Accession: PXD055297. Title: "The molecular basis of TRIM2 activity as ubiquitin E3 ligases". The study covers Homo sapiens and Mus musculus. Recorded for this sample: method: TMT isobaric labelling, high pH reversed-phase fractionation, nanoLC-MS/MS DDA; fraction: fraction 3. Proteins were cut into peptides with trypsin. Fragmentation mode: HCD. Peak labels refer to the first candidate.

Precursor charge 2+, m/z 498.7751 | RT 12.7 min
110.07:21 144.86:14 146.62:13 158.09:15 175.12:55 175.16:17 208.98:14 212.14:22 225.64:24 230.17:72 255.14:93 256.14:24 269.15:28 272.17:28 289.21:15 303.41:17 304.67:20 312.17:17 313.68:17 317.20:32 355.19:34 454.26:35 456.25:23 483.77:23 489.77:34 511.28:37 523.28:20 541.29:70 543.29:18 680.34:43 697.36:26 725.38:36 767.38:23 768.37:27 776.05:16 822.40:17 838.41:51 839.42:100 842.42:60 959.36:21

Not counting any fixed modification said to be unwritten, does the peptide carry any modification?
Yes, it has a TMT 6/10/11-plex tag on the N-terminus.

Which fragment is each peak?
175.12 -> y1; 272.17 -> y2; 456.25 -> y4; 543.29 -> y5; 680.34 -> y6; 317.20 -> b1; 454.26 -> b2; 541.29 -> b3; 725.38 -> b5; 158.09 -> y1-NH3; 255.14 -> y2-NH3; 523.28 -> b3-H2O; 289.21 -> a1; 489.77 -> precursor-H2O++; 110.07 -> immonium H; 230.17 -> intact tag

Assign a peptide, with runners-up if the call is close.
  (tmt)-SHSPSPR | firm, 98%

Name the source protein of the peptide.
Zinc finger protein 638 (ZNF638, Q14966, Homo sapiens), residues 488 to 494 (shared; other genes: 2).

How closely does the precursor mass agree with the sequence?
m/z (calc) = 498.7748; error = +0.5 ppm.